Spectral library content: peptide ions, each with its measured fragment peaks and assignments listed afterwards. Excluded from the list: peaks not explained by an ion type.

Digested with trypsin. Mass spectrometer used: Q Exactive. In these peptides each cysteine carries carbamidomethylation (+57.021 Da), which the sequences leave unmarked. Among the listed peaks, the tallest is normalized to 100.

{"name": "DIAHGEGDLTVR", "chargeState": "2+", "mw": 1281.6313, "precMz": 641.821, "peak_mz": [112.087,158.092,175.118,181.108,195.087,201.123,209.103,229.118,257.160,266.124,274.187,306.119,324.131,358.208,375.234,409.218,437.213,483.245,488.318,494.239,623.276,660.368,789.407,846.428,983.490,1054.532,1282.628], "RelativeIntensity": [2,2,23,13,8,46,18,18,3,3,2,2,2,1,3,7,3,4,30,1,1,15,13,100,95,16,13], "assignment": ["Imm-R-NH3","y1-NH3","y1","int(AH-CO)","int(HG)","a2","int(AH)","b2","y2-NH3","int(AHG)","y2","int(HGE-H2O)","int(HGE)","y3-NH3","y3","a4","b4","y9-H2O++","y4","b5","b6","y6","y7","y8","y9","y10","precursor"]}
Posterior probability: 99%